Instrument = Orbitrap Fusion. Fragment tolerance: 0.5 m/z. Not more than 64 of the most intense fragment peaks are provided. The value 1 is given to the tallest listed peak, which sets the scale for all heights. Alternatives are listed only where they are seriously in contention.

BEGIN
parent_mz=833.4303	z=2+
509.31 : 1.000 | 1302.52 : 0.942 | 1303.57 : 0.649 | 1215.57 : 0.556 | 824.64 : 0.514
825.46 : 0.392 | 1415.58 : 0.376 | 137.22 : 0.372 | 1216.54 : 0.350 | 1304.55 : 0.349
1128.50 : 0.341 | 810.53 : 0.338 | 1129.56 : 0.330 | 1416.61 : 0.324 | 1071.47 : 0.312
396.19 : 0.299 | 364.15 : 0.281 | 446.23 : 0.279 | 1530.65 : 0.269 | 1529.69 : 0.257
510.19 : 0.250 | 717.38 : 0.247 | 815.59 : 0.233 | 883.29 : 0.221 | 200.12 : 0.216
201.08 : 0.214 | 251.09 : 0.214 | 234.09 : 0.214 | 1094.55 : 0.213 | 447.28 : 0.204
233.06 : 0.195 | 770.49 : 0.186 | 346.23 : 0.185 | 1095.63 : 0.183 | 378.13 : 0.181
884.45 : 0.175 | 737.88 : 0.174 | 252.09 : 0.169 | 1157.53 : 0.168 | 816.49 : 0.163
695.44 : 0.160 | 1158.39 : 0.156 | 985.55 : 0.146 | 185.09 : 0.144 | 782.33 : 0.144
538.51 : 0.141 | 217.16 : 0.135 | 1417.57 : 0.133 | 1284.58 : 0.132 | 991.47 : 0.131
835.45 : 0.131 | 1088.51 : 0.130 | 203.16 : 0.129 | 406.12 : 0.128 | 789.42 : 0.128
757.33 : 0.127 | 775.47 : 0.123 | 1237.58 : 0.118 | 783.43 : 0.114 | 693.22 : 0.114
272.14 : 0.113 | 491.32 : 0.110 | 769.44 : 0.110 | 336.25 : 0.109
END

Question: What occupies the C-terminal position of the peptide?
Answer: The residue is arginine (R).

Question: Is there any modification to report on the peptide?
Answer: Yes, this peptide carries a heavy SILAC label on K1 and a heavy SILAC label on R16.

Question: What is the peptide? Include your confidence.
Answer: K[Label:13C(6)15N(2)]NISSGSTTSADLPNR[Label:13C(6)15N(4)] (prob. 99%)

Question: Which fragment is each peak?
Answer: y4+ = 509.31; y13+ = 1302.52; y13+ isotope = 1303.57; y12+ = 1215.57; precursor-H2O++ = 824.64; y14+ = 1415.58; y12+ isotope = 1216.54; y11+ = 1128.50; y14+ isotope = 1416.61; y10+ = 1071.47; y3+ = 396.19; b3+ = 364.15; y15+ isotope = 1530.65; y15+ = 1529.69; y4+ isotope = 510.19; y8+ = 883.29; b2+ = 251.09; b2-NH3+ = 234.09; b2-H2O+ = 233.06; b3-H2O+ = 346.23; y3-H2O+ = 378.13; b9+ = 884.45; b12+ = 1157.53; y6+ = 695.44; y1+ = 185.09; y7+ = 782.33; y13-H2O+ = 1284.58; y4-H2O+ = 491.32; a3+ = 336.25

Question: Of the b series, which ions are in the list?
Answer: b2, b3, b9 and b12.